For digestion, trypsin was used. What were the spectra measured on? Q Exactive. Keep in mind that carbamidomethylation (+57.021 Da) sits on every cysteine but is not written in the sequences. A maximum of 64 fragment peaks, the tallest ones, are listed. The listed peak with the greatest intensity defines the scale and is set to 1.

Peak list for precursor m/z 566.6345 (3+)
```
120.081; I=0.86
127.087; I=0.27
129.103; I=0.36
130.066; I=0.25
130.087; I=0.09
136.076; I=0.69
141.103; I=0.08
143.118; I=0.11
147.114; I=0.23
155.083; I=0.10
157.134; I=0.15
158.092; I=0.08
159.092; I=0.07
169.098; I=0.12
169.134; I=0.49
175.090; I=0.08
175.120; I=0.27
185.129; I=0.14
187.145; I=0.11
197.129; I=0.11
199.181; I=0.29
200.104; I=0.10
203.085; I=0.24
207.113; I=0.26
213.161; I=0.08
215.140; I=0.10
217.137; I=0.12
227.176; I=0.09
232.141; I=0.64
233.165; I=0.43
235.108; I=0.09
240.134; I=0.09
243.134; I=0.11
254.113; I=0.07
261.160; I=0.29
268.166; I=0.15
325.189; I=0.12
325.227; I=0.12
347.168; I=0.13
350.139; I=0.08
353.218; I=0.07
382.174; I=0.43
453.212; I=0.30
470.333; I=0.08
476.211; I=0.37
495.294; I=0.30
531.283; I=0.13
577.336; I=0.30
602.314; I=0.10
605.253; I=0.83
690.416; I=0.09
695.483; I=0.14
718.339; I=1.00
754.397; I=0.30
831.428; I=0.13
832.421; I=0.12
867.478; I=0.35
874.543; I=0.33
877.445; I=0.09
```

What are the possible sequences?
{"APVAGVAMGLILEEDGR": "confident"}

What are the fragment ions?
718.339 → y6
605.253 → y5
232.141 → y2
476.211 → y4
867.478 → b10
754.397 → b9
495.294 → b6
175.120 → y1
268.166 → b3
831.428 → y7
347.168 → y3
169.098 → b2
325.189 → internal-PVAG
141.103 → a2
158.092 → y1-NH3

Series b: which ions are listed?
b2, b3, b6, b9 and b10.

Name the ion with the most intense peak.
For m/z 718.339, the assignment is y6: the last 6 residues (LEEDGR), charge 1+.